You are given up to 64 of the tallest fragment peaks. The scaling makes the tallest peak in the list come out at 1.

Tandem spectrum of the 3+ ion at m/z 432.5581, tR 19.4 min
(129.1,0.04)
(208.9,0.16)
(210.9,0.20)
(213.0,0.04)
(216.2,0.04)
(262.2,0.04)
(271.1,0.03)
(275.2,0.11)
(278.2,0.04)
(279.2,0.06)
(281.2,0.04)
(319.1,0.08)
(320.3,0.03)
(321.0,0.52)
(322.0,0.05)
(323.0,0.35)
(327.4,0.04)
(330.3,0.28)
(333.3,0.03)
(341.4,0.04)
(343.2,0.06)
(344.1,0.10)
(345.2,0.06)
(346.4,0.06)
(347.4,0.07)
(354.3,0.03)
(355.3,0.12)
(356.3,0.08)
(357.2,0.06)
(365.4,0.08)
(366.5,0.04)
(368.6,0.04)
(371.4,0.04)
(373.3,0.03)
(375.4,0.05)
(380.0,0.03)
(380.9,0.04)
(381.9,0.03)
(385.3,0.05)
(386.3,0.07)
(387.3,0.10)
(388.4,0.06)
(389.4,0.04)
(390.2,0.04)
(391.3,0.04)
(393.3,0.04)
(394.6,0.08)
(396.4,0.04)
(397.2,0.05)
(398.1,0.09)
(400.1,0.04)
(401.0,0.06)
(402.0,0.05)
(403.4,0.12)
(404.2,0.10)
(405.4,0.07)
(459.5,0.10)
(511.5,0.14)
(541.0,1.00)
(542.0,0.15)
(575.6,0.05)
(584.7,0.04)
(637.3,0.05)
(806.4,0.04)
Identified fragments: 275.2: y3 | 390.2: y4 | 330.3: y6²⁺ | 459.5: y8²⁺ | 541.0: y9²⁺ | 216.2: b2 | 637.3: b5 | 319.1: b5²⁺ | 511.5: b8²⁺
Match: SKYEELRDAGK (prob. 99%)
Modified residues: none
Precursor mass error: +0.6 ppm
Order not shown by the fragments: S1-K2, L6-R7, A9-K11

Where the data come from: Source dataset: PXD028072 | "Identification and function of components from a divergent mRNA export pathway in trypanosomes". Species sampled: Trypanosoma cruzi Dm28c. Sample conditions: strain: Dm28c; genotype: wild type. Peptides were produced with trypsin as the protease. The spectra were recorded on LTQ Orbitrap XL ETD. Fragments were measured at unit resolution, so match them within 0.5 m/z.